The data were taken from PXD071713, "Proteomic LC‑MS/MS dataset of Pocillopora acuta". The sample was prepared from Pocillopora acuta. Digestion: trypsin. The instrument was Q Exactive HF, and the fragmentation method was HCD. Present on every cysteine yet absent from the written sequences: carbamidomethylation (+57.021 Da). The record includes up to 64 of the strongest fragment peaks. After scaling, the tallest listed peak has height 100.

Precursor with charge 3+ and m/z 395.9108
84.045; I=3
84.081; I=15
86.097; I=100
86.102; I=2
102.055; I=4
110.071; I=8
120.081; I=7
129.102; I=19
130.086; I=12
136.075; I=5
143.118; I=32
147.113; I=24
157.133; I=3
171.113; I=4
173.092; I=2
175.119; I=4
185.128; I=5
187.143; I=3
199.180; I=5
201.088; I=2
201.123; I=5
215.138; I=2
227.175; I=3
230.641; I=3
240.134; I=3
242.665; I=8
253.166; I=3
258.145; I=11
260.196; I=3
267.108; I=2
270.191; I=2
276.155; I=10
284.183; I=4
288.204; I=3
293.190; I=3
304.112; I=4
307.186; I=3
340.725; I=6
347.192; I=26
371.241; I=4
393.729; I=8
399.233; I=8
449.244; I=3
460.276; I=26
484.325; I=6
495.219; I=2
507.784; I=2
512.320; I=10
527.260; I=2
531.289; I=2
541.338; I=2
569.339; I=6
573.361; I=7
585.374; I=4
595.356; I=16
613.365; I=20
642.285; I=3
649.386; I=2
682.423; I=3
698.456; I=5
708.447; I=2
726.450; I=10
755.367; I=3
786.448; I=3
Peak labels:
84.045	immonium E-18
84.081	immonium K-17
86.097	immonium L/I
102.055	immonium E
129.102	y1-18
130.086	y1-17
147.113	y1
157.133	internal-LA-28
173.092	internal-AE-28
185.128	internal-LA
187.143	internal-LT-28
199.180	internal-LL-28
201.088	internal-AE
215.138	internal-LT
227.175	internal-LL
230.641	y4^2
253.166	b2-17
258.145	y2-18
270.191	b2
276.155	y2
307.186	b5^2
347.192	y3
371.241	a3
399.233	b3
460.276	y4
484.325	a4
512.320	b4
573.361	y5
585.374	a5
595.356	b5-18
613.365	b5
698.456	a6
726.450	b6
Likeliest peptide: IRELTLLAEK
Certainty: 0.99
Competing matches: none
Mods: none
Monoisotopic mass: 1184.7129 Da
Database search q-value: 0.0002
Neutral mass: 1184.711 Da